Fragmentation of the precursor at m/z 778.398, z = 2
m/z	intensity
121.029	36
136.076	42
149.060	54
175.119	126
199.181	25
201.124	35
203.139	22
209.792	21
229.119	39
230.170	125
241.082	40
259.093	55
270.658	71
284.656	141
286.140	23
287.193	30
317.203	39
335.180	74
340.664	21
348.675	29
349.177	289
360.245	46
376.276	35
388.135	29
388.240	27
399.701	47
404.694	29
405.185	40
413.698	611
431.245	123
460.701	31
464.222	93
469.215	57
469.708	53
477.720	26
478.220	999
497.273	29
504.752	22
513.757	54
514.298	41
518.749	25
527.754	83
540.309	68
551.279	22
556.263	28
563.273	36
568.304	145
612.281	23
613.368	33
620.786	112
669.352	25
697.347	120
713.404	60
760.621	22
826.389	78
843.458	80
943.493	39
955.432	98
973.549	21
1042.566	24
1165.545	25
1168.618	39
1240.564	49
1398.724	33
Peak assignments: b6^2 = 478.22; b3 = 568.30; tag ion = 230.17; b2 = 431.25; b4 = 697.35; b9^2 = 620.79; b6 = 955.43; b7^2 = 527.75; b5 = 826.39; a3 = 540.31; b6-18^2 = 469.22; int EE = 259.09; b6-17^2 = 469.71; b9 = 1240.56; int EE-18 = 241.08; int EV = 229.12; b1 = 317.20; b8^2 = 563.27; int EV-28 = 201.12; int EEE = 388.14; a4 = 669.35; b7-18^2 = 518.75; int VAD = 286.14; y2 = 203.14; b3-17 = 551.28
Sequence: [TMT6plex]-SNHEEEVADLLA (99%)
Modified residues: a TMT 6/10/11-plex tag on the N-terminus
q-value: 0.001
Source protein: Neurofilament medium polypeptide (Nefm, P08553)
Measured neutral mass: 1554.781 Da
Cleavage: one end was not made by the enzyme

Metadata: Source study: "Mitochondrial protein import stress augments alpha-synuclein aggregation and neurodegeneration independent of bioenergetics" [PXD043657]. The sample under study is from Mus musculus. The sample: material: spinal cord, Triton X-100 insoluble fraction; extract: 0.5% Triton X-100 insoluble fraction. Enzyme: trypsin. Acquisition was done on Orbitrap Fusion Lumos.